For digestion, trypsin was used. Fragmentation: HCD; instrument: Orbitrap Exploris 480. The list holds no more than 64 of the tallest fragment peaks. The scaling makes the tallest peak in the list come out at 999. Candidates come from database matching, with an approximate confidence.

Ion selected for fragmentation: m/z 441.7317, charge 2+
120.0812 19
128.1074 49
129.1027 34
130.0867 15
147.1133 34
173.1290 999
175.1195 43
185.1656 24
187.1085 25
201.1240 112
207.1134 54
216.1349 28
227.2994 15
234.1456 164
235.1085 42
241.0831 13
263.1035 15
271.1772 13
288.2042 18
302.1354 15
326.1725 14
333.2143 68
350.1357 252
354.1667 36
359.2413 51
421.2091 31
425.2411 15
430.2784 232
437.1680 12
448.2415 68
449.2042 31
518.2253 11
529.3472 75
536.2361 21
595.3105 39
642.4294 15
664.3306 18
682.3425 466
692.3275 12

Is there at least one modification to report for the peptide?
Modifications to report: none.

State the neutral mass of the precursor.
It is 881.449 Da, since (m/z − 1.00728) × 2 gives that value.

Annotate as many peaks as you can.
147.1133 -> y(1), 234.1456 -> y(2), 333.2143 -> y(3), 448.2415 -> y(4), 595.3105 -> y(5), 682.3425 -> y(6), 201.1240 -> b(2), 129.1027 -> y(1)-H2O, 130.0867 -> y(1)-NH3, 216.1349 -> y(2)-H2O, 664.3306 -> y(6)-H2O, 173.1290 -> a(2), 187.1085 -> internal VS, 207.1134 -> internal SF-CO, 235.1085 -> internal SF, 263.1035 -> internal FD, 302.1354 -> internal DVS, 350.1357 -> internal SFD, 449.2042 -> internal SFDV, 120.0812 -> imm F

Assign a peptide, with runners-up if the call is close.
SISFDVSK
How sure: 99%